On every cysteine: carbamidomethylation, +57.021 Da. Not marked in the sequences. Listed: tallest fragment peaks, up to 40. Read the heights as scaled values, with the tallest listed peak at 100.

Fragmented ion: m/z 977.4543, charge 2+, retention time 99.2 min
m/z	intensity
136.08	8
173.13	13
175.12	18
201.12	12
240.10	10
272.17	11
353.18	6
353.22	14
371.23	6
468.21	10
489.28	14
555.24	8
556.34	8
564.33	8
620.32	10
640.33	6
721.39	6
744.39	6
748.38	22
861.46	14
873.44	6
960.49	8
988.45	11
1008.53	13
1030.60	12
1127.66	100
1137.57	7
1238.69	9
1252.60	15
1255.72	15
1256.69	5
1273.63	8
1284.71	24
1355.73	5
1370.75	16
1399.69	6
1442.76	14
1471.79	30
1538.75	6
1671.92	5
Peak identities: 175.12 -> y1, 240.10 -> b2, 353.18 -> b3, 468.21 -> b4, 489.28 -> y4, 555.24 -> b5, 620.32 -> y5, 748.38 -> y6, 861.46 -> y7, 1008.53 -> y8, 1137.57 -> y9, 1252.60 -> y10
Shortlist: {"(-17.03)-QQLDSFDEFIQMSVQR": "99%"}
Elemental formula: C85H128N22O29S
Monoisotopic mass: 1952.8938 Da
Matched intensity: 28%
Taxon: Homo sapiens
Neutral mass: 1952.894 Da
Order not fixed by the main ion series: Q1-Q2, S13-Q15

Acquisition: The biological material was derived from Homo sapiens. Sample conditions: material: anti-Flag immunoprecipitate from whole-cell lysate; extract: Flag affinity pull-down, SDS-PAGE gel bands. Digestion enzyme: trypsin. Run on Q Exactive HF, fragmented with HCD.